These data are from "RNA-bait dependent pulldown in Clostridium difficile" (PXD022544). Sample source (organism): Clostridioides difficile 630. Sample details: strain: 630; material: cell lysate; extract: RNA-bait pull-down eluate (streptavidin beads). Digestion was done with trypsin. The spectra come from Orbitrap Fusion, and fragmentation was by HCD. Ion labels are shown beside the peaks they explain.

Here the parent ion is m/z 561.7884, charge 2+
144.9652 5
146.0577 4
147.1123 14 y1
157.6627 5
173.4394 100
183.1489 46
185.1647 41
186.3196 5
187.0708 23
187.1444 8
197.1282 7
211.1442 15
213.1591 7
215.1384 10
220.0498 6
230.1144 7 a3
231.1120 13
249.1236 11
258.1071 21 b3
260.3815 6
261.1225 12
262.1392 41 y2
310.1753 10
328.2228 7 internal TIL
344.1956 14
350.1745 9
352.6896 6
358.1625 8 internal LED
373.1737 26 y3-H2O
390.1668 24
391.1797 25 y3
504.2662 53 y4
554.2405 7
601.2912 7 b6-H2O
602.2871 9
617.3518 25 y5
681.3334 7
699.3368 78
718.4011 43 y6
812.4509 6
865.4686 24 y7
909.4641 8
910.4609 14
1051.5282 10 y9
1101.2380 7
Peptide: AGEFTILEDK - almost certain
Calculated mass: 1121.5605 Da
Cleavages seen: 8 of 9
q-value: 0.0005
Protein: Radical SAM superfamily lipoprotein (CD630_22270, Q186B3)
Protein positions: 212-221
Species: Clostridioides difficile
Precursor neutral mass: 1121.562 Da
Order not shown by the fragments: G2-E3